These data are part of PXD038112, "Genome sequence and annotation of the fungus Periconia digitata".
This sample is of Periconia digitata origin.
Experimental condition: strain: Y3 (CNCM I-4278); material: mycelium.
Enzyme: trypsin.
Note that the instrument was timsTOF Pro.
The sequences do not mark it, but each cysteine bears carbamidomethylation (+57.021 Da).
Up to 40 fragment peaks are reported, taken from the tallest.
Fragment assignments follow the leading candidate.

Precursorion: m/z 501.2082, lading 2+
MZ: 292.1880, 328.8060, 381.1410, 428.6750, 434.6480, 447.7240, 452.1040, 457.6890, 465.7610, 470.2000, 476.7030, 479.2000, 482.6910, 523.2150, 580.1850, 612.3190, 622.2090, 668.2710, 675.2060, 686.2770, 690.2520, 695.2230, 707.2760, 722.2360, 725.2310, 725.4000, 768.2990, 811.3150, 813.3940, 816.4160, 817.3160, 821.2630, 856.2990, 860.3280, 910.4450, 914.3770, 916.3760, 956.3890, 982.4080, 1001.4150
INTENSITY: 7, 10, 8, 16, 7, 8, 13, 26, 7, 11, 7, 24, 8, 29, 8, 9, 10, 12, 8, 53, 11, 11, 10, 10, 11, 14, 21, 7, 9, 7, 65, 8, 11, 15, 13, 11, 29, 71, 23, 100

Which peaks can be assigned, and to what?
523.22: y4; 686.28: y5; 817.32: y6; 914.38: y7; 457.69: y7(2+); 479.20: b4; 668.27: y5-H2O

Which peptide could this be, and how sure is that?
SPMYCTDK
P(correct): 99%
Also possible: none in contention

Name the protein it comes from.
Ferric oxidoreductase domain-containing protein (PDIGIT_LOCUS2291, A0A9W4XQR3), residues 52 to 59.

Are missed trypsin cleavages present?
No missed sites.

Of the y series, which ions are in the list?
y4, y5, y6 and y7.